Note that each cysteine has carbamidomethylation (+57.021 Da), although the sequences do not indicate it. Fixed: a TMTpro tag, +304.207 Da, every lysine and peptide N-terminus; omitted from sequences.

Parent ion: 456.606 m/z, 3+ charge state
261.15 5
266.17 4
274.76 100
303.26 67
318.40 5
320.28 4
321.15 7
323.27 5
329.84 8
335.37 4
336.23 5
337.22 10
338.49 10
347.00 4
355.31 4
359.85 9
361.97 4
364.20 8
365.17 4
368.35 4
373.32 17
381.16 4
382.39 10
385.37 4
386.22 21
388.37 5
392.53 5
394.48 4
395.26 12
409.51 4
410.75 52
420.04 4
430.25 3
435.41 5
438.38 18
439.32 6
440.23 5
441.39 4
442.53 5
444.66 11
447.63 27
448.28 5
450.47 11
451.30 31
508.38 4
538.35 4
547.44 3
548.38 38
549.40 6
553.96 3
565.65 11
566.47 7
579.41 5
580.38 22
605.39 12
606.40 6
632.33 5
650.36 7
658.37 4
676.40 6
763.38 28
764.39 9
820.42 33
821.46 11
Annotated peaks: 274.76 -> y(2) 2+, 303.26 -> y(3) 2+, 359.85 -> y(4) 2+, 373.32 -> b(4)-H2O 2+, 382.39 -> b(4) 2+, 410.75 -> b(5) 2+, 451.30 -> y(1), 548.38 -> y(2), 549.40 -> y(2) isotope, 605.39 -> y(3), 606.40 -> y(3) isotope, 632.33 -> b(3)-H2O, 650.36 -> b(3), 763.38 -> b(4), 764.39 -> b(4) isotope, 820.42 -> b(5), 821.46 -> b(5) isotope
Rank 1: EESLGPK [0.60]
Measured neutral mass: 1366.796 Da

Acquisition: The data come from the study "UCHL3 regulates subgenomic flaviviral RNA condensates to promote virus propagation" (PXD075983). Sample: Homo sapiens. Conditions of this sample: strain: HEK293; material: streptavidin pulldown of cell lysate; extract: biotinylated proteins (BASU proximity labelling, streptavidin enrichment); mixed conditions: ZIKV sfRNA-BoxB or control RNA motif, Zika virus or mock infection. Protein digestion was performed with trypsin. Measured on Q Exactive HF (CID). Fragment tolerance: 0.5 m/z.